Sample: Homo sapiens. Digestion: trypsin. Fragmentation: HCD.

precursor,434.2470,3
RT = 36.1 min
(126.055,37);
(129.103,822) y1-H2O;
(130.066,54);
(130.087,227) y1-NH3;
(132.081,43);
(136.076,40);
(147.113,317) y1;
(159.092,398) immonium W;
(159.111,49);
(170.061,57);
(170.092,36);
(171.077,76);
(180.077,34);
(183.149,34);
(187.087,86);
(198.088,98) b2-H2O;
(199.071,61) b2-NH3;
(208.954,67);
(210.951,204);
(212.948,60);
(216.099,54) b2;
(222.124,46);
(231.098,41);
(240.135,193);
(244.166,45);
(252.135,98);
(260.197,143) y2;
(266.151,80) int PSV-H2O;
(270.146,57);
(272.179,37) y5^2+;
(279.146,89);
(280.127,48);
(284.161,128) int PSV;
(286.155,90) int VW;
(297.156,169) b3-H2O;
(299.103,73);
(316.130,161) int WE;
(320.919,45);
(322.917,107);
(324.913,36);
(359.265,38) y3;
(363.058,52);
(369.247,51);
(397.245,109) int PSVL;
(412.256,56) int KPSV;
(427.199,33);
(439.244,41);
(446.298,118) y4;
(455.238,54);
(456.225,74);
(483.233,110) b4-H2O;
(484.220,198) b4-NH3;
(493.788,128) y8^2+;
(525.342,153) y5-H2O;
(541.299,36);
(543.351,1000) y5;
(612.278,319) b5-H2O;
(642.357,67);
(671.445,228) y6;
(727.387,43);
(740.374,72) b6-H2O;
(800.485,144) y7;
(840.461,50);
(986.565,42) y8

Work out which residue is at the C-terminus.
K (lysine).

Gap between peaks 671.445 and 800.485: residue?
That is a gap of 129.040, so it matches glutamate (E) (residue mass 129.043).

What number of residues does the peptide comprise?
Its length is 11 residues.

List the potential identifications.
QSVWEKPSVLK - 99%

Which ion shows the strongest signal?
The signal at m/z 543.351 corresponds to y5, namely the last 5 residues (PSVLK), charge 1+.

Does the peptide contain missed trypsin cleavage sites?
None present.